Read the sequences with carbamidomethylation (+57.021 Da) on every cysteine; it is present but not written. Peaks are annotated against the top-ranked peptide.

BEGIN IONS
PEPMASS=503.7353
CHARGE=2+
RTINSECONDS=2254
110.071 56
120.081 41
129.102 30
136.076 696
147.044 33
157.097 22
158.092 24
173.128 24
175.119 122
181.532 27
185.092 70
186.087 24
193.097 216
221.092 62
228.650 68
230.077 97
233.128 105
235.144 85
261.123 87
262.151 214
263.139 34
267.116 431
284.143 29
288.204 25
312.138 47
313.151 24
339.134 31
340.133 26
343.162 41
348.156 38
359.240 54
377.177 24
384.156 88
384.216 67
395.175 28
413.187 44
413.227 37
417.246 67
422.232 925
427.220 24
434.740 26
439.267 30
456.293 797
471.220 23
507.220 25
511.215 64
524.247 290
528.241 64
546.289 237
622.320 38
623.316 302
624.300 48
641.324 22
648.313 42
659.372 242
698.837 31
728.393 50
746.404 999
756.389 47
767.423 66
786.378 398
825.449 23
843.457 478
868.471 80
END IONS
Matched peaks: 136.076 is imm Y | 786.378 is y6 | 623.316 is y5 | 524.247 is y4 | 193.097 is a2 | 262.151 is y2 | 175.119 is y1 | 384.156 is b3 | 221.092 is b2 | 120.081 is imm F | 507.220 is y4-NH3 | 377.177 is y3 | 158.092 is y1-NH3
Putative peptide: GYYVFDSR (0.99)
PTMs: none | Molecular formula: C47H63N11O14 | Calculated mass: 1005.4556 Da | Explained intensity: 29% | Bond coverage: 6 of 7 | From protein: Ataxin-7 (ATXN7, O15265) | Taxon: Homo sapiens | Stretches of unproven order: G1-Y2
Apparently also in the isolation window: YPSLELER (2+), giving 261.123 is b2 | 348.156 is b3 | 417.246 is y3 | 546.289 is y4 | 659.372 is y5 | 746.404 is y6 | 843.457 is y7

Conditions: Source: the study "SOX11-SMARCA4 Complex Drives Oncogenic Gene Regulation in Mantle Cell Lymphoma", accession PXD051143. This sample is of Homo sapiens origin. Conditions of this sample: strain: JVM2; material: nuclear protein extract; genotype: BioID2-SOX11 fusion; treatment: doxycycline 0.1 ug/mL and biotin 50 uM; time: 24 h; extract: streptavidin pull-down of biotinylated proteins. For digestion, trypsin was used. Recorded with HCD fragmentation (instrument: Orbitrap Fusion Lumos).